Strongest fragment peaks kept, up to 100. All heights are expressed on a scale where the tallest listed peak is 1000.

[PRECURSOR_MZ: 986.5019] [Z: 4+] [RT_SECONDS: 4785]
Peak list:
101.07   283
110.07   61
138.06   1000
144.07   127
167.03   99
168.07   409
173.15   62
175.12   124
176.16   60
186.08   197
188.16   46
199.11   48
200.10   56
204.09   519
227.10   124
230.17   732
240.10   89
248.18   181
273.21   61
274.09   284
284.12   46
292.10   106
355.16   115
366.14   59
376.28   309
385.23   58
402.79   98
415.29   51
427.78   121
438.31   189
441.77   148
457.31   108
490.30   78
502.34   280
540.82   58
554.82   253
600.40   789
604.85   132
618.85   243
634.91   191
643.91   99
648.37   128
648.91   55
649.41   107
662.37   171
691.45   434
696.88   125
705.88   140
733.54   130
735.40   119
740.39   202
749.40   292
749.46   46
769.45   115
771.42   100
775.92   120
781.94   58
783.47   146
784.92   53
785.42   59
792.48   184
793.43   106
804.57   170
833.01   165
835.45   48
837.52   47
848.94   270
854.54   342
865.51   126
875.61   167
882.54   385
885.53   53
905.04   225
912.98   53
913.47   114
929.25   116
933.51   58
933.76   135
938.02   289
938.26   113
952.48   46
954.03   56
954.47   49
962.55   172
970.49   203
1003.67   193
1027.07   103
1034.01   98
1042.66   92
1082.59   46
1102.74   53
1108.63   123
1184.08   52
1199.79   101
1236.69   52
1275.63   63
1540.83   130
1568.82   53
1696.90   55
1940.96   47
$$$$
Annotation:
  376.28 y1+
  733.54 y2+
  804.57 y3+
  402.79 y3++
  875.61 y4+
  438.31 y4++
  1003.67 y5+
  502.34 y5++
  1102.74 y6+
  1199.79 y7+
  600.40 y7++
  457.31 b2+
  769.45 b5+
  385.23 b5++
  882.54 b6+
  441.77 b6++
  490.30 b7++
  1108.63 b8+
  554.82 b8++
  1236.69 b9+
  618.85 b9++
  662.37 b10++
  705.88 b11++
  749.40 b12++
  1568.82 b13+
  784.92 b13++
  1696.90 b14+
  848.94 b14++
  912.98 b15++
  634.91 y8-H3PO4++
  691.45 y9-H3PO4++
  792.48 y11-H3PO4++
  954.03 y14-H3PO4++
  865.51 b6-NH3+
  696.88 b11-H2O++
  740.39 b12-H2O++
  775.92 b13-H2O++
  273.21 a1+
  854.54 a6+
  1540.83 a13+
  199.11 internal-PE-CO
  200.10 internal-AQ
  227.10 internal-PE
  355.16 internal-PEQ
  101.07 immonium Q
  230.17 intact tag
  785.42 b13++ isotope
  913.47 b15++ isotope
Putative peptide: [TMT6plex]-ARPSQLPEQSSSAQQNGS[Phospho]VSDIS[Phospho]PVQAAK[TMT6plex]K[TMT6plex] (80%) / [TMT6plex]-ARPSQLPEQSSSAQQNGSVS[Phospho]DIS[Phospho]PVQAAK[TMT6plex]K[TMT6plex] (10%) / [TMT6plex]-ARPSQLPEQSSSAQQNGS[Phospho]VS[Phospho]DISPVQAAK[TMT6plex]K[TMT6plex] (10%)
These differ only in where the modification sits.
Protein match: Kinesin-like protein KIF2A (Kif2a, P28740); Position in protein: 117-146; Precursor neutral mass: 3941.978 Da

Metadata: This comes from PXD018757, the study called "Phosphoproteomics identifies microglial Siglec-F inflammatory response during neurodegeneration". Species sampled: Mus musculus. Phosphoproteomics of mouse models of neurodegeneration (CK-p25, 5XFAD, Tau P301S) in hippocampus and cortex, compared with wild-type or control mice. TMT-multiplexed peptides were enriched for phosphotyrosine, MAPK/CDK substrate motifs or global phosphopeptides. Experimental condition: method: TMT labelled, phosphopeptide enrichment, LC-MS/MS. Peptides were generated by digestion with trypsin. MS/MS fragmentation: HCD.